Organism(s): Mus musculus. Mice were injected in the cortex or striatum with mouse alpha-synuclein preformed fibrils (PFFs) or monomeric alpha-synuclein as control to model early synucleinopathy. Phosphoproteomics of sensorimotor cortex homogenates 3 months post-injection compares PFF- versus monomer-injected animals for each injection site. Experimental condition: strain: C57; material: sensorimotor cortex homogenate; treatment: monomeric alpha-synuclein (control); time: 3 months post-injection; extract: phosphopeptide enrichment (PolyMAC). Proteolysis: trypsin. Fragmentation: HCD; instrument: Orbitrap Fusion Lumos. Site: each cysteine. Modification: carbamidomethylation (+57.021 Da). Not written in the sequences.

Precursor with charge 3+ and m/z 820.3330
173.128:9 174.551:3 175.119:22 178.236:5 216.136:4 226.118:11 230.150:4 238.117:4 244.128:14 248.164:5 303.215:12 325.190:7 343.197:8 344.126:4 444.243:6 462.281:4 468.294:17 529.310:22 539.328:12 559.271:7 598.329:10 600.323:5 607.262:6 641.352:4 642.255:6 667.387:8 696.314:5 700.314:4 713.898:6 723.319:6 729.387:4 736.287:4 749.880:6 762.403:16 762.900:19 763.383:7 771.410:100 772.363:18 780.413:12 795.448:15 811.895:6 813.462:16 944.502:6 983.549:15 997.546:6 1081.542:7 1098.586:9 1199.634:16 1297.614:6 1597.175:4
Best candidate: no peptide assigned
Precursor neutral mass: 2457.977 Da